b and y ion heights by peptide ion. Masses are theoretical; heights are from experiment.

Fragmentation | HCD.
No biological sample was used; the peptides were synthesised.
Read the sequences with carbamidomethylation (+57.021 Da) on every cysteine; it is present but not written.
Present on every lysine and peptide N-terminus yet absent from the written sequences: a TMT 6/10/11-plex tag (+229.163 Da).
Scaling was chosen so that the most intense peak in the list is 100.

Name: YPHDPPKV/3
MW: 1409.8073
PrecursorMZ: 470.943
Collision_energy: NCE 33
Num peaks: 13
286.702 14 y3++
314.176 35 b3++
335.228 100 y4++
371.690 93 b4++
393.234 43 b1
420.216 5 b5++
475.344 13 y2
490.286 16 b2
572.397 52 y3
627.345 9 b3
669.450 47 y4
742.372 29 b4
784.477 2 y5

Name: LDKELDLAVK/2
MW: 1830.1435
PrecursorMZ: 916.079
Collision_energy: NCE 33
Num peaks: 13
376.276 85 y1
458.281 15 b2
475.344 29 y2
546.381 14 y3
586.850 11 b6++
659.465 62 y4
678.911 18 b8++
687.442 100 y8++
744.956 14 y9++
1172.693 61 b6
1285.777 17 b7
1356.814 31 b8
1455.882 18 b9

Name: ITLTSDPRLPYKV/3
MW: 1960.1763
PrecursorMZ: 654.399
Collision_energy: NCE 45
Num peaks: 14
343.254 60 b1
368.234 7 y4++
444.302 44 b2
475.344 18 y2
502.826 7 y6++
551.353 100 y7++
557.386 18 b3
638.407 11 y3
658.434 11 b4
735.460 44 y4
745.466 6 b5
848.544 15 y5
860.493 31 b6
1101.698 2 y7

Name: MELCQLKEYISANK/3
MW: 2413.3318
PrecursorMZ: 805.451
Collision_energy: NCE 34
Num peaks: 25
361.211 31 b1
376.276 45 y1
490.253 37 b2
490.319 25 y2
561.356 31 y3
603.337 20 b3
648.388 91 y4
681.388 57 b7++
705.922 35 y8++
745.909 91 b8++
761.472 42 y5
762.464 40 y9++
763.368 13 b4
826.493 15 y10++
827.441 100 b9++
883.983 74 b10++
891.427 14 b5
906.508 26 y11++
924.535 29 y6
927.499 19 b11++
963.050 29 y12++
1004.511 10 b6
1020.039 11 b13++
1027.571 25 y13++
1053.578 20 y7

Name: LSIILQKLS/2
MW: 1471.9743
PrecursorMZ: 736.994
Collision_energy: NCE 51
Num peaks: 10
343.254 44 b1
430.286 100 b2
543.370 54 b3
576.392 5 y3
656.454 29 b4
704.450 2 y4
769.539 8 b5
817.534 3 y5
897.597 3 b6
930.619 2 y6

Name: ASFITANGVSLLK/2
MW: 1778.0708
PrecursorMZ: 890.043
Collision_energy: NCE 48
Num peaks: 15
301.207 66 b1
376.276 46 y1
388.239 100 b2
489.360 18 y2
535.308 69 b3
602.444 5 y3
648.392 28 b4
689.476 9 y4
749.440 16 b5
820.477 6 b6
845.566 2 y6
934.520 6 b7
991.541 5 b8
1090.609 1 b9
1177.641 1 b10

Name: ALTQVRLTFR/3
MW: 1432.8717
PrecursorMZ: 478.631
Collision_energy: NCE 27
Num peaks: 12
175.119 75 y1
322.187 25 y2
414.291 38 b2
423.235 25 y3
449.787 38 b6++
460.277 38 y7++
506.329 12 b7++
515.339 25 b3
536.319 50 y4
567.343 12 y9++
630.387 100 b9++
643.398 38 b4

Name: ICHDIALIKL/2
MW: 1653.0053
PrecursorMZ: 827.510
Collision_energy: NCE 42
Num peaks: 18
343.254 46 b1
434.731 8 b5++
470.250 5 b6++
489.360 55 y2
503.285 37 b2
602.444 26 y3
640.344 17 b3
715.528 17 y4
755.371 100 b4
786.565 22 y5
868.455 27 b5
899.649 13 y6
939.492 41 b6
1014.676 7 y7
1052.576 25 b7
1151.735 3 y8
1165.660 8 b8
1311.766 5 y9

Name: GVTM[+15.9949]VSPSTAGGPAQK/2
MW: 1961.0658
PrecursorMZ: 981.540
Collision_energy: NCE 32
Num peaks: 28
287.192 15 b1
376.276 43 y1
386.260 38 b2
487.308 32 b3
504.334 26 y2
571.822 5 y10++
575.371 3 y3
634.343 27 b4
672.424 32 y4
729.446 24 y5
733.412 32 b5
786.467 53 y6
820.444 46 b6
857.504 33 y7
917.496 2 b7
958.552 17 y8
1004.528 5 b8
1045.584 8 y9
1105.576 7 b9
1142.637 100 y10
1176.613 10 b10
1229.669 67 y11
1233.635 6 b11
1290.656 9 b12
1328.737 17 y12
1475.773 5 y13
1576.820 7 y14
1586.805 6 b15

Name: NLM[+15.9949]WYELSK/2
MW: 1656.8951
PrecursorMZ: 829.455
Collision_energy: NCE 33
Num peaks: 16
344.213 100 b1
376.276 59 y1
457.297 96 b2
463.308 71 y2
576.392 64 y3
604.333 42 b3
705.434 55 y4
790.412 21 b4
868.498 66 y5
953.475 14 b5
1054.577 45 y6
1082.518 15 b6
1195.602 9 b7
1201.612 8 y7
1282.634 5 b8
1314.697 5 y8

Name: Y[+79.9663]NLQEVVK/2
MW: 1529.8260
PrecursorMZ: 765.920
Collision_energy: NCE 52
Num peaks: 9
376.276 60 y1
473.200 76 b1
475.344 23 y2
574.413 8 y3
587.243 100 b2
700.327 25 b3
703.455 4 y4
828.385 20 b4
957.428 7 b5